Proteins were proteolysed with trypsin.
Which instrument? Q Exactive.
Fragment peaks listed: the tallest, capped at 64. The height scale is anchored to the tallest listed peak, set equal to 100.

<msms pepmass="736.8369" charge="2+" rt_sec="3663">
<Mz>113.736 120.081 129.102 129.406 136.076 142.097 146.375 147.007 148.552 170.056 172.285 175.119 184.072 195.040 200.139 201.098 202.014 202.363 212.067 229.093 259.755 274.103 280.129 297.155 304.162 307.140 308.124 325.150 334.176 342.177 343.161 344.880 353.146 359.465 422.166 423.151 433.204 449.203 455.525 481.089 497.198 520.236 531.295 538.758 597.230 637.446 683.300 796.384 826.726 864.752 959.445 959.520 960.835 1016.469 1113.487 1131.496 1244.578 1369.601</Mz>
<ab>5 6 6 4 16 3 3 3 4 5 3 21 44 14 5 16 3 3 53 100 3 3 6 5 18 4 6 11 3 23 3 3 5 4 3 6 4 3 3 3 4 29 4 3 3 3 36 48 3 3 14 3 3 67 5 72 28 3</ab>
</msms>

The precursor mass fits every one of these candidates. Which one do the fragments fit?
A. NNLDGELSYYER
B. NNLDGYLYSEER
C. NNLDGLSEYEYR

B; NNLDGYLYSEER.

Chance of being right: 99%
Annotation: 229.093 -> b(2), 1131.496 -> y(9), 1016.469 -> y(8), 212.067 -> b(2)-NH3, 796.384 -> y(6), 683.300 -> y(5), 520.236 -> y(4), 1244.578 -> y(10), 342.177 -> b(3), 175.119 -> y(1), 304.162 -> y(2), 201.098 -> a(2), 136.076 -> immonium Y, 959.445 -> y(7), 325.150 -> b(3)-NH3, 1113.487 -> y(9)-H2O, 497.198 -> b(5)-NH3, 433.204 -> y(3), 334.176 -> internal GYL, 449.203 -> internal LDGY, 343.161 -> internal NLD